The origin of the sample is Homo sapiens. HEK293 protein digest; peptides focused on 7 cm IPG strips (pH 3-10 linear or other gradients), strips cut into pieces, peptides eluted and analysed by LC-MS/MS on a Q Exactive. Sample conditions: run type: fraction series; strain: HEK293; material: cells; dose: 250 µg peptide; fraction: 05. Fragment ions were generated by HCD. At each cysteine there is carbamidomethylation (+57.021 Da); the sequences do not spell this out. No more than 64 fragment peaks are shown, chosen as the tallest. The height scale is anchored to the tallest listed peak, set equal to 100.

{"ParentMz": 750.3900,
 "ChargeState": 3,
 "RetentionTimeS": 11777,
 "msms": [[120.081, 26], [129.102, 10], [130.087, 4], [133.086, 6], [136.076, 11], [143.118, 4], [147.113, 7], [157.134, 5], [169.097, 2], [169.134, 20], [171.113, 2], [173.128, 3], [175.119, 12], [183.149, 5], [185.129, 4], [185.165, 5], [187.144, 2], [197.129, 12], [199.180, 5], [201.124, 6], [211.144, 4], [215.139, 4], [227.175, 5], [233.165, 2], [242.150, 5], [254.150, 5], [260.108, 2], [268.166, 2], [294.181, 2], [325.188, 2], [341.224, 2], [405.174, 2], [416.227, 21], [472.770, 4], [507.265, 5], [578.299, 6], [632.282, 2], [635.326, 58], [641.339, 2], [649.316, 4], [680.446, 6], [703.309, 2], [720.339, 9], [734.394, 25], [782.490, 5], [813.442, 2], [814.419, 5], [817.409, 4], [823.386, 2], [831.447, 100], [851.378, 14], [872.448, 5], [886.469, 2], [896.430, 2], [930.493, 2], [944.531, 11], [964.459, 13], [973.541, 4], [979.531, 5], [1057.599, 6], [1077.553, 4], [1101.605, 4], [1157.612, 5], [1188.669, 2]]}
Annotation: [(175.119, "y(1) +R"), (507.265, "y(4) +ANF"), (578.299, "y(5) +A"), (635.326, "y(6) +G"), (734.394, "y(7) +V"), (831.447, "y(8) +P"), (416.227, "y(8)++"), (944.531, "y(9) +L"), (472.770, "y(9)++"), (814.419, "y(8)-NH3"), (896.430, "b(8)-H2O"), (157.134, "internal LA-CO"), (169.134, "internal PV-CO"), (183.149, "internal LP-CO"), (185.129, "internal LA"), (197.129, "internal PV"), (199.180, "internal IL-CO"), (211.144, "internal LP"), (227.175, "internal IL"), (254.150, "internal PVG"), (260.108, "internal MQ"), (325.188, "internal PVGA"), (405.174, "internal QEF"), (120.081, "imm(F)")]
Assignment: (+42.01)-GNKLAMQEFMILPVGAANFR
Est. probability: 0.90
Other candidates: none
Modified residues: acetylation on the N-terminus
Chemical formula: C101H161N27O27S2
Precursor mass error: -0.7 ppm
Explained intensity: 66%
Cleavages seen: 7 of 19
Protein's organism: Homo sapiens